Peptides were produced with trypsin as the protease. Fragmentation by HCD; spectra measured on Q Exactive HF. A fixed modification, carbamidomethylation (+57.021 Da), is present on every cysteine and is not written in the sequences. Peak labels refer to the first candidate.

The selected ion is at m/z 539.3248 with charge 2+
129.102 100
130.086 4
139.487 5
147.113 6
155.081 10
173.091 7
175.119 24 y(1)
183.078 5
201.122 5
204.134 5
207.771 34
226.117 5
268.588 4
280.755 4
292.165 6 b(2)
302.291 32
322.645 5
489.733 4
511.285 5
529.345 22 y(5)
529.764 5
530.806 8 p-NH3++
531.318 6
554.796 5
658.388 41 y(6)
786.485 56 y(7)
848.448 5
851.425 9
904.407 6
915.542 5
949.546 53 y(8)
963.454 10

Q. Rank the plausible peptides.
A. KYKEALLGR
How sure: firm
Not ruled out: nothing close

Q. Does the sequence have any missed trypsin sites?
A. The count is 2, after K1 and K3.

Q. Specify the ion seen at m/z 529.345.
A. The ion observed at m/z 529.345 is y(5). It represents the last 5 residues (ALLGR), charge 1+.

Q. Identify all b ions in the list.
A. b2.

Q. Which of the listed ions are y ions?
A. y1, y5, y6, y7 and y8.